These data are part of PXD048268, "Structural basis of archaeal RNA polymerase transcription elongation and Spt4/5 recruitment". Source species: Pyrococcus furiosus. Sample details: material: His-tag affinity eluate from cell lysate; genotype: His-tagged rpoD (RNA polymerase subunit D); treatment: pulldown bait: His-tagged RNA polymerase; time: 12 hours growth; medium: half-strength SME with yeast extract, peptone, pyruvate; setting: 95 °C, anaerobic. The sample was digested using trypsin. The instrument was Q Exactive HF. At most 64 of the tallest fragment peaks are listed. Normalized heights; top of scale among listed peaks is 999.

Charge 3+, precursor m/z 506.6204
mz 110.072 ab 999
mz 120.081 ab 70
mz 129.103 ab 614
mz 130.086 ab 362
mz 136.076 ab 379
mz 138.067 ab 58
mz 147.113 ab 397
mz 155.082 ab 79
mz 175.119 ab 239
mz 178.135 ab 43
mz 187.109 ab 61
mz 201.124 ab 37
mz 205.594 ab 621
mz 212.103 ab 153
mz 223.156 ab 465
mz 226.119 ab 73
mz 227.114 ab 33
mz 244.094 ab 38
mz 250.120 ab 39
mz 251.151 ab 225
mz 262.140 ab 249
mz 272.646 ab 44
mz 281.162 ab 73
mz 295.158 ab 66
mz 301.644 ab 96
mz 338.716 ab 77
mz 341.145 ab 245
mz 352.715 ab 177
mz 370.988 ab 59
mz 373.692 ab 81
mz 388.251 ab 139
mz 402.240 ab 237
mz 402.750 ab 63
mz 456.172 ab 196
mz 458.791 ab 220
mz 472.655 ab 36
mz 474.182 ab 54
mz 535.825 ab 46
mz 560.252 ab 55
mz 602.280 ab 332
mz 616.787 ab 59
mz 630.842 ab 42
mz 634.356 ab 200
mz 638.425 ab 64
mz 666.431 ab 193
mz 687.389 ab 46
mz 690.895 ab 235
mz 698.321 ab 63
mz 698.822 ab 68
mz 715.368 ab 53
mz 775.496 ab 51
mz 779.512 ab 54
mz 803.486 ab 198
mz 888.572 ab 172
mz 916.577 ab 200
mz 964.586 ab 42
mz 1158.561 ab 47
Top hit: HISRPLVLPGGEDK - high
Mods: none; Chemical formula: C67H112N20O20; Calculated mass: 1516.8362 Da; Precursor mass error: +2.1 ppm; Explained intensity: 63%; Backbone bonds with an ion: 8 of 13; Protein match: tRNA(Ile2) 2-agmatinylcytidine synthetase TiaS (tiaS, A0A5C0XU96); Protein's organism: Pyrococcus furiosus; Observed mass: 1516.839 Da; Order not fixed by the main ion series: S3-L6, P9-G10, G11-E12
Peak annotations: {"110.072": "H immonium", "129.103": "y1-H2O+", "130.086": "y1-NH3+", "147.113": "y1+", "155.082": "internal PG", "201.124": "internal IS", "212.103": "internal PGG", "223.156": "a2+", "244.094": "internal GGE", "251.151": "b2+", "262.140": "y2+", "301.644": "y6++", "341.145": "internal PGGE", "352.715": "b6++", "456.172": "internal PGGED", "458.791": "b8++", "535.825": "b10++", "602.280": "y6+", "634.356": "y12++", "687.389": "b6-NH3+", "690.895": "y13++", "715.368": "y7+", "775.496": "a7+", "803.486": "b7+", "916.577": "b8+"}